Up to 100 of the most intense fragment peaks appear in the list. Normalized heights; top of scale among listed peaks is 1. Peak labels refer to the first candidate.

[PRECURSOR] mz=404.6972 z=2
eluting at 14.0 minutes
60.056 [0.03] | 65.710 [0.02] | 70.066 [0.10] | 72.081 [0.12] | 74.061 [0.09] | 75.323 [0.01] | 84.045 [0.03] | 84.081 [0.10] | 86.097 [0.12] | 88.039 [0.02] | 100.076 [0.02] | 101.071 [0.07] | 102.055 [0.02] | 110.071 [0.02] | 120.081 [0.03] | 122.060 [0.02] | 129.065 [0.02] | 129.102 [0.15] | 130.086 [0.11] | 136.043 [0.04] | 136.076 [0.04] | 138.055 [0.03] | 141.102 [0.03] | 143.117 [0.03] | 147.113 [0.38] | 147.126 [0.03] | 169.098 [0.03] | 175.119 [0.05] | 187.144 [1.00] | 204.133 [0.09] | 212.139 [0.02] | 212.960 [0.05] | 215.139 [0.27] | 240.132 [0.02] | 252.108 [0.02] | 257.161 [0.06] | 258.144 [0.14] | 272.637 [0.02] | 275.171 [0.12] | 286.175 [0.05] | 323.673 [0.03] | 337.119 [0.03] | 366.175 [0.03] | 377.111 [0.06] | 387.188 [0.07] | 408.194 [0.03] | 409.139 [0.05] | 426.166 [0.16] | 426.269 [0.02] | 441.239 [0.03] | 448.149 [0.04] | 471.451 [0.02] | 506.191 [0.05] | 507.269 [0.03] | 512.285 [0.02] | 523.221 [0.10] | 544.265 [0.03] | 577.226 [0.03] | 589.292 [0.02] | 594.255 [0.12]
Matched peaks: 147.113 (y1 +K), 275.171 (y2 +Q), 426.166 (y3 +C(+47.98)), 523.221 (y4 +P), 594.255 (y5 +A), 215.139 (b2 +TI), 286.175 (b3 +A), 129.102 (y1-H2O), 130.086 (y1-NH3), 257.161 (y2-H2O), 258.144 (y2-NH3), 409.139 (y3-NH3), 506.191 (y4-NH3), 577.226 (y5-NH3), 74.061 (a1), 187.144 (a2), 141.102 (internal AP-CO), 169.098 (internal AP), 377.111 (internal PC(+47.98)Q), 448.149 (internal APC(+47.98)Q), 70.066 (Imm-P), 84.045 (Imm-Q-NH3), 84.081 (Imm-K-NH3), 86.097 (Imm-L/I), 101.071 (Imm-Q)
Plausible peptides:
- TIAPC(+47.98)QK (confidence 0.90)
Mods: trioxidation on C5; Calculated monoisotopic mass: 807.3797 Da; Mass error: +0.2 ppm; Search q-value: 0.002; Source protein: Stress-70 protein, mitochondrial (HSPA9, Q3ZCH0); Location: 362-368; Species: Bos taurus; Residues whose order the peaks leave open: T1-I2

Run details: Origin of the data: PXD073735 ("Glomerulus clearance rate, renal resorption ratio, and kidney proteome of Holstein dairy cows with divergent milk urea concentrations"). The sample was obtained from Bos taurus. Experimental condition: strain: German Holstein; material: kidney cortex and medulla; medium: total mixed ration, 15% crude protein. Proteolysis: trypsin. Acquired on Q Exactive HF.